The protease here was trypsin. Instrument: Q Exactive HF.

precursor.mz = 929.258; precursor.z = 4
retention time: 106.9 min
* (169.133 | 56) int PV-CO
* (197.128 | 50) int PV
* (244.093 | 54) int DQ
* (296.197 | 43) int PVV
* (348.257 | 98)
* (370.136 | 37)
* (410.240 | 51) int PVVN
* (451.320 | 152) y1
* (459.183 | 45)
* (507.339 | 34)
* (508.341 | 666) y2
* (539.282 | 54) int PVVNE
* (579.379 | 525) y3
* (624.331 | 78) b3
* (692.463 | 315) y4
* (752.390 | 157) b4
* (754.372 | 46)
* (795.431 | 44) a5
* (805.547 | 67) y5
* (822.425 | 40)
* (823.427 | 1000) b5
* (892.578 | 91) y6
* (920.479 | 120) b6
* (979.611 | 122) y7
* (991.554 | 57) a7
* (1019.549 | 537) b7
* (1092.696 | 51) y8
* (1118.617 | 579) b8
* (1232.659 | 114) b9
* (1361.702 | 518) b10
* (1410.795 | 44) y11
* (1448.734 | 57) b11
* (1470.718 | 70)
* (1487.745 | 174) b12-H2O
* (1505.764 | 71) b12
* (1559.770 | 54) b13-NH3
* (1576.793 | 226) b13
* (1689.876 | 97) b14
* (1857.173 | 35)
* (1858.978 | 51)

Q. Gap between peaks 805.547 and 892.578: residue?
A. Measured gap 87.031 versus residue mass 87.032: a match to serine (S).

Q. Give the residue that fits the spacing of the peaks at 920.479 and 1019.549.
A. The two peaks differ by 99.070; this matches valine (V), residue mass 99.068.

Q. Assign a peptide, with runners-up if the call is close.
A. [+304.2071]-GFDQAPVVNESGAILGMVTLGNM[+15.9949]LSSLLAGK[+304.2071]
Reliability: 85%
Close rivals: [+304.2071]-GFDQAPVVNESGAILGM[+15.9949]VTLGNMLSSLLAGK[+304.2071], 15%
The doubt is over which residue is modified.

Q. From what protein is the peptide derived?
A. Cystathionine beta-synthase (Cbs, P32232), residues 438 to 468.

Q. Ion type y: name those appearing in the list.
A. y1, y2, y3, y4, y5, y6, y7, y8 and y11.

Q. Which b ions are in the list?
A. b3, b4, b5, b6, b7, b8, b9, b10, b11, b12, b13 and b14.

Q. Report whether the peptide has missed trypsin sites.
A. The peptide contains none.